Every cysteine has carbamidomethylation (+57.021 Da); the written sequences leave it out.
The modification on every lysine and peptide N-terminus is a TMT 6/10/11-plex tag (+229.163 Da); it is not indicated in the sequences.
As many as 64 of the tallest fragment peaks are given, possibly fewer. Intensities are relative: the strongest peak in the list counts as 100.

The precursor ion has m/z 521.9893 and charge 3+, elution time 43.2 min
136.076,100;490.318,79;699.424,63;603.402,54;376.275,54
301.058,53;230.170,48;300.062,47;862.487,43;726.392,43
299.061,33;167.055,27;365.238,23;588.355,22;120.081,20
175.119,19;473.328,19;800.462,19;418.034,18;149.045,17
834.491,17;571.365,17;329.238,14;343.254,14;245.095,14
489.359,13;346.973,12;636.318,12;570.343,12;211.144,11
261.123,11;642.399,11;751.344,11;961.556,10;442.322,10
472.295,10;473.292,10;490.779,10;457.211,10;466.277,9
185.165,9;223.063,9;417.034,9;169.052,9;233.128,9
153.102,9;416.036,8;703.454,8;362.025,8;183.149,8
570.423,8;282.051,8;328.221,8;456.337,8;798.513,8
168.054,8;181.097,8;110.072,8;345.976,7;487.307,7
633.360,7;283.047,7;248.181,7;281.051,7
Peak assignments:
imm(Y): 136.076
tag ion: 230.170
y1: 376.275
b2: 472.295
y2-NH3: 473.292
y2: 490.318
b3: 571.365
y3: 603.402
b4: 642.399
b5: 699.424
a6: 834.491
b6: 862.487
b7: 961.556
Peptide: ELVAGYVLNK (prob. 98%)
Formula: C67[13C]8H124N14[15N]2O19
Monoisotopic mass: 1562.9438 Da
Precursor error: +1.5 ppm
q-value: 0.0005
Protein's organism: Oceanidesulfovibrio marinus
Precursor neutral mass: 1562.946 Da
Stretches of unproven order: E1-L2

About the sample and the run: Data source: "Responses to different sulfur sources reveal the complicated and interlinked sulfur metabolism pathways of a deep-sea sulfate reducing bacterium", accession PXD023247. Species sampled: Oceanidesulfovibrio marinus. Protein cleavage by trypsin. Peptides were fragmented with HCD and the spectra were recorded on Q Exactive Plus.